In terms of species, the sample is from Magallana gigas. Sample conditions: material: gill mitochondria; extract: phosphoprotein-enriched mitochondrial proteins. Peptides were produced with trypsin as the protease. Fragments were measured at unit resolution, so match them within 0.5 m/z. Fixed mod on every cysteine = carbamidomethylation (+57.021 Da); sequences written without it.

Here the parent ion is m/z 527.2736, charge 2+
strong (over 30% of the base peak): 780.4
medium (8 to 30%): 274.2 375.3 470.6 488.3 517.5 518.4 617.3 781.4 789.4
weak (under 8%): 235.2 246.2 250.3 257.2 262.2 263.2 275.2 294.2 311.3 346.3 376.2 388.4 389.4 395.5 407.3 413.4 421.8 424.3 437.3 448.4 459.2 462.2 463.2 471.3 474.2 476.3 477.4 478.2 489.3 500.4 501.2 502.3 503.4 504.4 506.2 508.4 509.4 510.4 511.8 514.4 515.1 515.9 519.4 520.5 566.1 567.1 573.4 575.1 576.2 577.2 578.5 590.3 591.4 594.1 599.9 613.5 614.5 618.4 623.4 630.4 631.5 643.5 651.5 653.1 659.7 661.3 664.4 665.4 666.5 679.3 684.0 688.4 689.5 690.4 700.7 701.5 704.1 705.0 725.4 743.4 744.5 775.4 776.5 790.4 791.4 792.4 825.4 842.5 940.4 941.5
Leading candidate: ICYEILSR
Probability correct: 99%
Next best: none
Calculated mass: 1052.5325 Da; Error: +0.2 ppm; Intensity explained: 50%; Bond coverage: 6 of 7; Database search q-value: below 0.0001; Observed mass: 1052.533 Da; Residues the ladder does not order: S7-R8
Peak labels:
| m/z | ion |
|---|---|
| 780.4 | y6 |
| 274.2 | b2 |
| 518.4 | prec-H2O 2+ |
| 781.4 | y6 isotope |
| 470.6 | y7 2+ |
| 617.3 | y5 |
| 488.3 | y4 |
| 375.3 | y3 |
| 940.4 | y7 |
| 679.3 | b5 |
| 262.2 | y2 |
| 792.4 | b6 |
| 489.3 | y4 isotope |
| 437.3 | b3 |
| 246.2 | a2 |
| 618.4 | y5 isotope |
| 941.5 | y7 isotope |
| 376.2 | y3 isotope |